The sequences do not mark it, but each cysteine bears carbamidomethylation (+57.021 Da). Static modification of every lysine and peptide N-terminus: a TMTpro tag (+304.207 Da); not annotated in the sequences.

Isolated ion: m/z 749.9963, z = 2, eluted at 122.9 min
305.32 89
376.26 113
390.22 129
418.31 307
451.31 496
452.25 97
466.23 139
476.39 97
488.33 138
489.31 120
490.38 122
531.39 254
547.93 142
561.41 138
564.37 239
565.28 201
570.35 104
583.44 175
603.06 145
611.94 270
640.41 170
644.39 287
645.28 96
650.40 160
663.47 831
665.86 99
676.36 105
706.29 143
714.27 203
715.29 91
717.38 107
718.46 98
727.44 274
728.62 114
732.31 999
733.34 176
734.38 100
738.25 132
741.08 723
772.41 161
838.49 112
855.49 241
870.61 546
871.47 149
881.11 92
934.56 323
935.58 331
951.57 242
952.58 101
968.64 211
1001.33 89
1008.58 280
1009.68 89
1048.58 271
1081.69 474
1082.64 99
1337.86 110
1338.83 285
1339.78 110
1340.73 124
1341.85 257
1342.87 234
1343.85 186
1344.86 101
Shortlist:
1) LLLQYLK [95%]
2) ILLQYLK [5%]
Formula: C60[13C]14H125N11[15N]4O16; Calculated mass: 1497.9780 Da; Precursor mass error: +0.0 ppm; Explained intensity: 39%; Backbone bonds with an ion: 6 of 6; Precursor neutral mass: 1497.978 Da; Order not fixed by the main ion series: none
Ion assignments, assuming the first: 451.31 [y1], 564.37 [y2], 727.44 [y3], 855.49 [y4], 968.64 [y5], 1081.69 [y6], 418.31 [b1], 531.39 [b2], 644.39 [b3], 772.41 [b4], 935.58 [b5], 1048.58 [b6], 838.49 [y4-NH3], 951.57 [y5-NH3], 390.22 [a1], 741.08 [p-H2O^2+], 452.25 [y1 isotope], 645.28 [b3 isotope], 728.62 [y3 isotope], 952.58 [y5-NH3 isotope], 1082.64 [y6 isotope]

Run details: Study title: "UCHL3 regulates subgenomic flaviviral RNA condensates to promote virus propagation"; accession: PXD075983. Biological source: Homo sapiens. Sample conditions: strain: HEK293; material: streptavidin pulldown of cell lysate; extract: biotinylated proteins (BASU proximity labelling, streptavidin enrichment); mixed conditions: ZIKV sfRNA-BoxB or control RNA motif, Zika virus or mock infection. Enzyme: trypsin. Measured on Q Exactive HF (CID). Low-resolution MS/MS; allow 0.5 m/z on fragment masses.